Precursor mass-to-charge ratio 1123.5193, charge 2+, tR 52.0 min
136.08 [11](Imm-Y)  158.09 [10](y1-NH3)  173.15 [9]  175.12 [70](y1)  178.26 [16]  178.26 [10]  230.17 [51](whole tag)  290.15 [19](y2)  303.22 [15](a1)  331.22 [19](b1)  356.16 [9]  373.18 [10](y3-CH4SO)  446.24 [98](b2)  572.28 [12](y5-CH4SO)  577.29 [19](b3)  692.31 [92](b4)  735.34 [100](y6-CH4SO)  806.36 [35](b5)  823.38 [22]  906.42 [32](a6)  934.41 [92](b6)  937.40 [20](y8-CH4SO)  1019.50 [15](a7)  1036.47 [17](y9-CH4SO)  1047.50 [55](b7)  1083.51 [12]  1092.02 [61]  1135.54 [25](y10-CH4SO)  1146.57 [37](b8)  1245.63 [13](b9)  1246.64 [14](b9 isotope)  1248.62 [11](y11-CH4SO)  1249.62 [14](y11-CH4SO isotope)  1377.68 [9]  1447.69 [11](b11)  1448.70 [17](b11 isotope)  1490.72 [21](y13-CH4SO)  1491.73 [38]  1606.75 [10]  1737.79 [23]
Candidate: [TMT6plex]-TDMDNQIVVSDYAQM[Oxidation]DR
Probability correct: 99%
PTMs: a TMT 6/10/11-plex tag on the N-terminus and oxidation on M15
Calculated monoisotopic mass: 2245.0194 Da
Matched intensity: 81%
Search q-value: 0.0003
Species: Cricetulus griseus
Order taken from the database: S10-D11, Y12-M15

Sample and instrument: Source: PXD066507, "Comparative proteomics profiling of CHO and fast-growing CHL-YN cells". organism=Cricetulus griseus. Sample conditions: tmt channels: CHO-K1-IgG cells, CHL-YN-IgG cells, lung tissue (triplicates); fraction: 24. Enzymatic digestion was performed using trypsin. Measured on Orbitrap Fusion Lumos (HCD).